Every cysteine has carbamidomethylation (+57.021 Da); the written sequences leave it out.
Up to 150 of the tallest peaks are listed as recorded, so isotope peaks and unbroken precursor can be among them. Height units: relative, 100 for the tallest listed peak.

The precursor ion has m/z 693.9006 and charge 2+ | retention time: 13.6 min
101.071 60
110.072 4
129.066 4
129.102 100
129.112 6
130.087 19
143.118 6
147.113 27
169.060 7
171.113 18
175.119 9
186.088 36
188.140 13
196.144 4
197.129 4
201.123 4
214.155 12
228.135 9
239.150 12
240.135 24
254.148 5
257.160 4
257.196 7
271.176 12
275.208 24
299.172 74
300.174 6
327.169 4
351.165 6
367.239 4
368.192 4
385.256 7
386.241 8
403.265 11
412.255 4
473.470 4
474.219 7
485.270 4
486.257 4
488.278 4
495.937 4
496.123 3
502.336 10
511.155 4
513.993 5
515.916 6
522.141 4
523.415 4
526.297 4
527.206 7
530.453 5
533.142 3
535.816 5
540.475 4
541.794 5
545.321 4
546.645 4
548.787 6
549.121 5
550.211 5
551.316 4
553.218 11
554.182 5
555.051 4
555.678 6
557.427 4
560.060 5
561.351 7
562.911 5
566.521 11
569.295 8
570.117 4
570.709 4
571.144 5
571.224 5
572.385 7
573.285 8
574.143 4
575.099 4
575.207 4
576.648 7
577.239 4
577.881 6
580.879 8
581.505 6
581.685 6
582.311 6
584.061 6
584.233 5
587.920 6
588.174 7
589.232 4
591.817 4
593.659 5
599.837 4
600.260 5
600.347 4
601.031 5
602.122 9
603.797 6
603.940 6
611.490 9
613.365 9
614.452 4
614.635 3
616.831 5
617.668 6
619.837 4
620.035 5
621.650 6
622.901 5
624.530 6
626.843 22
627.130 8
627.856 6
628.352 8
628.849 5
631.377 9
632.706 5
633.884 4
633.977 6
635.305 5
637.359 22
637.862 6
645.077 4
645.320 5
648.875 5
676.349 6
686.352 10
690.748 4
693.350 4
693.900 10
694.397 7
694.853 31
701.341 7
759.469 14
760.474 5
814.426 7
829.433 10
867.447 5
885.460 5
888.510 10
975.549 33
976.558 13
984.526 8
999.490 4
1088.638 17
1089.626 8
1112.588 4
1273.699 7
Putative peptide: IGQLSEKEVQKK - 99%
Formula: C60H107N17O20
Calculated mass: 1385.7878 Da
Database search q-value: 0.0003
Taxon: Mus musculus
Stretches of unproven order: none
Labelled peaks:
y1-H2O: 129.102
b3: 299.172
imm(Q): 101.071
y8: 975.549
y1: 147.113
y2: 275.208
y11²⁺: 637.359
y1-NH3: 130.087
b2: 171.113
y9: 1088.638
y6: 759.469
y8 isotope: 976.558
a3: 271.176
y3: 403.265
y4: 502.336
y7: 888.510
p²⁺: 693.900
y5-H2O: 613.365
y5: 631.377
y11-H2O²⁺: 628.352
y3-NH3: 386.241
b9: 984.526
y2-H2O: 257.196
p²⁺ isotope: 694.397
y3-H2O: 385.256
int. SEKE: 474.219
y11: 1273.699
y11²⁺ isotope: 637.862
a2: 143.118
b3 isotope: 300.174
y11-H2O²⁺ isotope: 628.849
b8-H2O: 867.447
y6 isotope: 760.474
b8: 885.460
y9-H2O²⁺: 535.816
b4: 412.255
b10: 1112.588
int. EKEV: 486.257
int. KEVQ: 485.270
y8²⁺: 488.278
y10-H2O²⁺: 599.837

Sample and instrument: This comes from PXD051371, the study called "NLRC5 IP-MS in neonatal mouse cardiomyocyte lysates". The sample comes from Mus musculus. Cleavage enzyme: trypsin. Instrument: Q Exactive HF; fragmentation: HCD.